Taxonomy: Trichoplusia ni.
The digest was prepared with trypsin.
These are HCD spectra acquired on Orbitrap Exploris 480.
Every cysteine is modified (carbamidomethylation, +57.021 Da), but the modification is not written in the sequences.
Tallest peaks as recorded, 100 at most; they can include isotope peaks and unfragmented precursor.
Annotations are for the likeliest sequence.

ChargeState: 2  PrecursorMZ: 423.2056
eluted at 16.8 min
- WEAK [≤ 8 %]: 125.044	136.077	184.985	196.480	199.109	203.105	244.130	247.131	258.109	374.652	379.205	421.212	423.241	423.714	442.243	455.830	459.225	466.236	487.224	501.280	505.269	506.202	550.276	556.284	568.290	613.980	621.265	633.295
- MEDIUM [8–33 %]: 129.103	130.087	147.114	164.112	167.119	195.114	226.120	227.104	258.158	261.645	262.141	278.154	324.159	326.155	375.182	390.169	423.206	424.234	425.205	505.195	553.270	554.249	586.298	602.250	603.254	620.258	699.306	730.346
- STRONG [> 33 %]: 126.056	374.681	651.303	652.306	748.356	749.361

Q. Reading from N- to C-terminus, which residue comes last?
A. Lysine, i.e. K.

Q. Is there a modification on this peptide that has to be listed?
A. None.

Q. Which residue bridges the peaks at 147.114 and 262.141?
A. The distance between the peaks is 115.027, which fits the residue mass of aspartate (D), 115.027.

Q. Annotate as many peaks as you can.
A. 129.103 (y1-H2O); 130.087 (y1-NH3); 136.077 (imm(Y)); 147.114 (y1); 167.119 (a2); 195.114 (b2); 199.109 (internal PE-CO); 227.104 (internal PE); 244.130 (y2-H2O); 262.141 (y2); 324.159 (internal PPE); 326.155 (y5++); 374.681 (y6++); 375.182 (y6++ isotope); 390.169 (internal PEY); 421.212 (b4); 423.206 (prec++); 425.205 (y3); 487.224 (internal PPEY); 505.195 (internal PEYD); 506.202 (internal PEYD isotope); 554.249 (y4); 602.250 (internal PPEYD); 603.254 (internal PPEYD isotope); 633.295 (y5-H2O); 651.303 (y5); 652.306 (y5 isotope); 699.306 (b6); 730.346 (y6-H2O); 748.356 (y6); 749.361 (y6 isotope)

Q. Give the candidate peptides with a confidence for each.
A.
- PPPEYDK (0.99)

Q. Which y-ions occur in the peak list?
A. y1, y2, y3, y4, y5 and y6.

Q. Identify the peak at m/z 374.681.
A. mz=374.681; ion=y6++; description=the last 6 residues (PPEYDK), charge 2+

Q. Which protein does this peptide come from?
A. Uncharacterized protein LOC113496765 (LOC113496765, A0A7E5VU75), residues 3 to 9; number of other genes with the same peptide: 1.